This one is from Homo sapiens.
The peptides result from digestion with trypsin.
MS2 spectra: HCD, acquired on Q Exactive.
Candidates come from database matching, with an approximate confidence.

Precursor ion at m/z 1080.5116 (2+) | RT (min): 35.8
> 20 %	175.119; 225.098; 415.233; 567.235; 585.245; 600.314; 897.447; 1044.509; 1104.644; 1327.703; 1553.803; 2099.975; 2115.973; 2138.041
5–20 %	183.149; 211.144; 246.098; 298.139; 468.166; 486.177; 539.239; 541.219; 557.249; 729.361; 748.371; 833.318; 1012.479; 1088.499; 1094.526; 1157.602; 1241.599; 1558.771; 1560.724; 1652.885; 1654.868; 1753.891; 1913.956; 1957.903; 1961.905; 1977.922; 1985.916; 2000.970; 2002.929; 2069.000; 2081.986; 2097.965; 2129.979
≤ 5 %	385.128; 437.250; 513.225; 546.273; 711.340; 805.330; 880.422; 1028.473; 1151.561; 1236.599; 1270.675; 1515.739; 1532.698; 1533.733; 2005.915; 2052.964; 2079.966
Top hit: HSC(+57.02)TVPEGLLFPAEYYVR and a sodium ion in place of a proton (+21.982 Da), position not fixed by the fragments
Probability: 0.90
Source protein: Partner and localizer of BRCA2 (PALB2, Q86YC2)
Peak annotations:
  175.119 y1
  225.098 b2
  298.139 internal PAE
  385.128 b3
  437.250 y3
  468.166 b4-H2O
  486.177 b4
  557.249 a5
  567.235 b5-H2O
  585.245 b5
  600.314 y4
  711.340 y5-H2O
  729.361 y5
  805.330 a7
  833.318 b7
  880.422 y7-NH3
  897.447 y7
  1044.509 y8
  1157.602 y9
  1270.675 y10
  1327.703 y11
  1558.771 y13-NH3
  1560.724 b14
  1957.903 a17
  1985.916 b17
  2005.915 y17-NH3